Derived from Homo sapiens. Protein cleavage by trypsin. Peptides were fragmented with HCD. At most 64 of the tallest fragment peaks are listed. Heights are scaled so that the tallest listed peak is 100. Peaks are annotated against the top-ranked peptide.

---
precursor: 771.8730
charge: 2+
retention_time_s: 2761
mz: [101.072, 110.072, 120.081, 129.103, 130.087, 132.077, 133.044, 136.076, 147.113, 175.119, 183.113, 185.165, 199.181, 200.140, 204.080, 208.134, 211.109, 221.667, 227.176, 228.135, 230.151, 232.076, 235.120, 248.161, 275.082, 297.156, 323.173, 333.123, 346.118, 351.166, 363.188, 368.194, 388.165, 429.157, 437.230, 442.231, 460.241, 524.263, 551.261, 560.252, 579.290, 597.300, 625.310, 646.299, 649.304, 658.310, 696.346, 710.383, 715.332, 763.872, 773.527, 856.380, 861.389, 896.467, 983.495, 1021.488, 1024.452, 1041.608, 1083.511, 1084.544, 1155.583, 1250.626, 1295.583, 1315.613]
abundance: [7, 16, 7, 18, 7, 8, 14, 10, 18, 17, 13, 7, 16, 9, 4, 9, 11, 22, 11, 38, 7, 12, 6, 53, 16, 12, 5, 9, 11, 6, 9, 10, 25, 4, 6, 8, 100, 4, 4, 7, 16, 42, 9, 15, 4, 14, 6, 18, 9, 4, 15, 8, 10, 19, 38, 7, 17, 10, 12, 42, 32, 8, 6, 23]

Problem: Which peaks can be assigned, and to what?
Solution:
* 147.113 = y(1) +K
* 248.161 = y(2) +T
* 363.188 = y(3) +D
* 460.241 = y(4) +P
* 597.300 = y(5) +H
* 710.383 = y(6) +I
* 896.467 = y(7) +W
* 983.495 = y(8) +S
* 1084.544 = y(9) +T
* 1155.583 = y(10) +A
* 1315.613 = y(11) +C[Carbamidomethyl]
* 658.310 = y(11)^2
* 715.332 = y(12)^2 +N
* 228.135 = b(2) +IN
* 388.165 = b(3) +C[Carbamidomethyl]
* 560.252 = b(5) +AT
* 1083.511 = b(9)
* 1295.583 = b(11) +PD
* 129.103 = y(1)-H2O
* 130.087 = y(1)-NH3
* 230.151 = y(2)-H2O
* 442.231 = y(4)-H2O
* 579.290 = y(5)-H2O
* 649.304 = y(11)-H2O^2
* 211.109 = b(2)-NH3
* 200.140 = a(2)
* 204.080 = int C[Carbamidomethyl]A-CO
* 232.076 = int C[Carbamidomethyl]A
* 235.120 = int HP
* 275.082 = int NC[Carbamidomethyl]
* 333.123 = int C[Carbamidomethyl]AT
* 346.118 = int NC[Carbamidomethyl]A
* 437.230 = int WIH
* 524.263 = int SWIH
* 110.072 = Imm-H
* 133.044 = Imm-C(cam)

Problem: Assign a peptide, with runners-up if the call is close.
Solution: INC[Carbamidomethyl]ATSWIHPDTK - 0.99

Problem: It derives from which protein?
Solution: Mitogen-activated protein kinase kinase kinase kinase 5 (MAP4K5, Q9Y4K4), residues 509 to 521.

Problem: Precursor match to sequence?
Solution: We calculate m/z 771.8721, so the error is +1.2 ppm.